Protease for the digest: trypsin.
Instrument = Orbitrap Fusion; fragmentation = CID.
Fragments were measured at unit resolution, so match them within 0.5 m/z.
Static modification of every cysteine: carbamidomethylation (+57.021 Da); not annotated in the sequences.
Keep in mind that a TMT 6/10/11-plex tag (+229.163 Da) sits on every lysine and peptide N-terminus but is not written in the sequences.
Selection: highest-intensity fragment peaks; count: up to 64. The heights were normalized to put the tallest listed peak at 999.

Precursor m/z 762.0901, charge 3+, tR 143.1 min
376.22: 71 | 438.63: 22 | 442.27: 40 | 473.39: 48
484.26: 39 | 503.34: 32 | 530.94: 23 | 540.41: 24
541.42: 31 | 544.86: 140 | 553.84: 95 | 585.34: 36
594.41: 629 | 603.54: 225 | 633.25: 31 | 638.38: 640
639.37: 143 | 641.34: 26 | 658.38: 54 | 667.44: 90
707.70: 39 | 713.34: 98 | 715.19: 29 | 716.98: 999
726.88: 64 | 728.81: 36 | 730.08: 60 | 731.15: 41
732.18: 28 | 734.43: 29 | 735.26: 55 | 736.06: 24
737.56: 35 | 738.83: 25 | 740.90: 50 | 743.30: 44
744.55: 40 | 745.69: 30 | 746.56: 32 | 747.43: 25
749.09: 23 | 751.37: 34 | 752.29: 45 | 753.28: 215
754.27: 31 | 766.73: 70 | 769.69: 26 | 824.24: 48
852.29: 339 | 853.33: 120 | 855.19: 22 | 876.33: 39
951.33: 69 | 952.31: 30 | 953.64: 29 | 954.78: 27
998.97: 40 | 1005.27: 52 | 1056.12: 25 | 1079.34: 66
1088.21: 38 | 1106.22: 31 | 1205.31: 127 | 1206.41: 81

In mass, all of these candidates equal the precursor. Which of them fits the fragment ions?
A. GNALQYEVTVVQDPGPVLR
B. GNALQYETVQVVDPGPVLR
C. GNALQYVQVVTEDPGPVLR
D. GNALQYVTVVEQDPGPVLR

Which one? B, GNALQYETVQVVDPGPVLR.

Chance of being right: 0.99
What each peak is:
mz,ion
484.26,y4
553.84,b8^2+
594.41,b9-H2O^2+
603.54,b9^2+
638.38,y6
639.37,y6 isotope
667.44,b10^2+
713.34,b5
716.98,b11^2+
735.26,y7-H2O
753.28,y7
754.27,y7 isotope
852.29,y8
853.33,y8 isotope
876.33,b6
951.33,y9
952.31,y9 isotope
1005.27,b7
1079.34,y10
1106.22,b8
1205.31,b9
1206.41,b9 isotope